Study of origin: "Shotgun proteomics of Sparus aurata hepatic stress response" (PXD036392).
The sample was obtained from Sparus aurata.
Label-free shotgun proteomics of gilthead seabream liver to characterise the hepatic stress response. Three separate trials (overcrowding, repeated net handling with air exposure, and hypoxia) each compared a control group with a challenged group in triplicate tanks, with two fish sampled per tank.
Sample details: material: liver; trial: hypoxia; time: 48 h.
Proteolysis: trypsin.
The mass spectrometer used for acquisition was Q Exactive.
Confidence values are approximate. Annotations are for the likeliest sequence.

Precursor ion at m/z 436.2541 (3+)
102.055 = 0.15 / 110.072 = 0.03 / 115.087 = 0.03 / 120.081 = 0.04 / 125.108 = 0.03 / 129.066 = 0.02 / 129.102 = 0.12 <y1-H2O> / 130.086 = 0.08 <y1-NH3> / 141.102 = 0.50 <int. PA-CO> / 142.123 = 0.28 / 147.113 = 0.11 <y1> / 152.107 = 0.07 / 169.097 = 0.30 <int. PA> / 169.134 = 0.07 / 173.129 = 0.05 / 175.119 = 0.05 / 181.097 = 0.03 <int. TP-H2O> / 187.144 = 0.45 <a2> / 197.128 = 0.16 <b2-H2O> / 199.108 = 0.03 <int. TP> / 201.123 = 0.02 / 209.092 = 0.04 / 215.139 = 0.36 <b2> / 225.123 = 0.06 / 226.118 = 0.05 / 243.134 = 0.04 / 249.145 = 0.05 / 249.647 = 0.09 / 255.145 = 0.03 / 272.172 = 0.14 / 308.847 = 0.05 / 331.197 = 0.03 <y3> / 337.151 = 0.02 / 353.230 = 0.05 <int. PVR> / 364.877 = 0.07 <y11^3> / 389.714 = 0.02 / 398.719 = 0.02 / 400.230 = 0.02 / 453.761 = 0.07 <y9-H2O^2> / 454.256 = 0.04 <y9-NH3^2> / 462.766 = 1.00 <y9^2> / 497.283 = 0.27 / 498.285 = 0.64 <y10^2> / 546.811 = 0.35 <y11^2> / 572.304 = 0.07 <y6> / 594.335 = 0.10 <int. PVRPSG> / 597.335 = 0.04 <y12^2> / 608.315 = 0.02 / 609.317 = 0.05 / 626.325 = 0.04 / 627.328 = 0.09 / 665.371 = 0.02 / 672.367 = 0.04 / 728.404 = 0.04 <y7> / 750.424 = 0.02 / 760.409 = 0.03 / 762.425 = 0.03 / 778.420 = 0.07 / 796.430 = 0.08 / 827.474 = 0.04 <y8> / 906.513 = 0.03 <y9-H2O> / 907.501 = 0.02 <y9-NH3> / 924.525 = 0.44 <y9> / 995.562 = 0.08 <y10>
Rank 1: ITPAPVRPSGPSK
Estimated probability: 99%
Molecular formula: C58H99N17O17
Error: -0.0 ppm
Matched intensity: 70%
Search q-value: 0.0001
From protein: Coatomer subunit delta (ARCN1, A0A671UKN7)
Residues whose order the peaks leave open: P8-G10, P11-S12